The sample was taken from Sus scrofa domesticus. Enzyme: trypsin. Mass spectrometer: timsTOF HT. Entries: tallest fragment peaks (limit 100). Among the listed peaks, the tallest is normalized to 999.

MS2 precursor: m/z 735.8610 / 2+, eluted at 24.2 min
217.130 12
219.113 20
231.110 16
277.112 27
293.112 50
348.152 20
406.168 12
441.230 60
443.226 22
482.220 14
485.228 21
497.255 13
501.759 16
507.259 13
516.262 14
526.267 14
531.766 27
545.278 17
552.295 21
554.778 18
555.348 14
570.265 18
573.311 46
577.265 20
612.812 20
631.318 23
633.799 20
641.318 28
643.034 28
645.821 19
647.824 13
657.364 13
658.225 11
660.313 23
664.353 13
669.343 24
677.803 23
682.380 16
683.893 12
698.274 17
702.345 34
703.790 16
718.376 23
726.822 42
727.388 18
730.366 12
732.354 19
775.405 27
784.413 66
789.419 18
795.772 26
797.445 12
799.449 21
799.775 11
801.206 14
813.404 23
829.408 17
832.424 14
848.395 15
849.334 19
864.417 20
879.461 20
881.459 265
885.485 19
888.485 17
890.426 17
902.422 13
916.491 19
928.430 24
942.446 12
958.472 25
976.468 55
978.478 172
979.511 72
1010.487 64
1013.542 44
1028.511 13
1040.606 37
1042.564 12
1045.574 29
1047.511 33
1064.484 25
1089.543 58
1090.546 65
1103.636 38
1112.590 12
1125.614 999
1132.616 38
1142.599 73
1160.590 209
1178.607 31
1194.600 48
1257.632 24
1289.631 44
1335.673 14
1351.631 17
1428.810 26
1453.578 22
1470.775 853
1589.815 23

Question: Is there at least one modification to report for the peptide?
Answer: The answer is no.

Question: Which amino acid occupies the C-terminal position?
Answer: Residue: tyrosine (Y).

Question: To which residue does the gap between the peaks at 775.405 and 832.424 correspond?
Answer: Gap of 57.019 observed, consistent with residue mass 57.021 for glycine (G).

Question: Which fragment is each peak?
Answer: 1010.487: y10, 1194.600: y12, 348.152: b3, 718.376: b6, 775.405: b7, 832.424: b8, 976.468: b10, 1089.543: b11, 545.278: b11++, 1160.590: b12, 1289.631: b13, 293.112: y2-H2O, 443.226: b4-H2O, 958.472: b10-H2O, 1142.599: b12-H2O, 1090.546: b11 iso1

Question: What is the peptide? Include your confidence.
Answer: FEALKEGGGSLAEY (firm, 99%)